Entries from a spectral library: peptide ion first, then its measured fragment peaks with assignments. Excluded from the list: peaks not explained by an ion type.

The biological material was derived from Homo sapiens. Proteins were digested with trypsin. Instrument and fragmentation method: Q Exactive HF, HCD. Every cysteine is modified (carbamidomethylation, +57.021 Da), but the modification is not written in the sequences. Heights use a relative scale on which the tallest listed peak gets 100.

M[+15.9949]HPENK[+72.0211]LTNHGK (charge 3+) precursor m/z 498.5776
> 204.134;28 y2+
> 221.104;100 b2-CH4SO+
> 257.104;22 a2+
> 285.101;72 b2+
> 341.194;38 y3+
> 538.275;38 y5-H2O+
> 556.286;90 y5+
> 596.810;32 y10-NH3++
> 605.318;55 y10++
> 625.239;36 b5+
> 669.375;44 y6+
> 825.362;32 b6+
Chance of being right: 90%